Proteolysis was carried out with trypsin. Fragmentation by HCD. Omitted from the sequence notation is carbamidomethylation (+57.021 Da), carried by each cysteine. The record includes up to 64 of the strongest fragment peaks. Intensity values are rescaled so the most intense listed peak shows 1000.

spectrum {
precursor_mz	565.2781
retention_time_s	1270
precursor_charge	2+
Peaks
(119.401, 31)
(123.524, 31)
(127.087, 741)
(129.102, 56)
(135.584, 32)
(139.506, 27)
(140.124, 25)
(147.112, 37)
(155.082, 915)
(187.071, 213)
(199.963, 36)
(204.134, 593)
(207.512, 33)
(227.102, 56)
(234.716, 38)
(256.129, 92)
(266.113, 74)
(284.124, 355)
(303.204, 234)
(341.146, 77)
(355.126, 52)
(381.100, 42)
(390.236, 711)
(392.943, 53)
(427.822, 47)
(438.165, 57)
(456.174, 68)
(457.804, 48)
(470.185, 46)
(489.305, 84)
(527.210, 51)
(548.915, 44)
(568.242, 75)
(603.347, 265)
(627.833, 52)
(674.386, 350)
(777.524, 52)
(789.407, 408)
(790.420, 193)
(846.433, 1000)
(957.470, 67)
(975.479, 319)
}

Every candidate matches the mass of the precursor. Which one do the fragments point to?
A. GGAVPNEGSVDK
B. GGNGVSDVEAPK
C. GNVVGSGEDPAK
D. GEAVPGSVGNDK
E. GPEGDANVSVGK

E.

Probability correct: 99%
Peak labels: 147.112 (y1); 204.134 (y2); 303.204 (y3); 390.236 (y4); 489.305 (y5); 603.347 (y6); 674.386 (y7); 789.407 (y8); 846.433 (y9); 975.479 (y10); 155.082 (b2); 284.124 (b3); 341.146 (b4); 456.174 (b5); 527.210 (b6); 129.102 (y1-18); 957.470 (y10-18); 266.113 (b3-18); 438.165 (b5-18); 127.087 (a2); 256.129 (a3); 187.071 (int(EG)); 227.102 (int(PE)); 470.185 (int(PEGDA))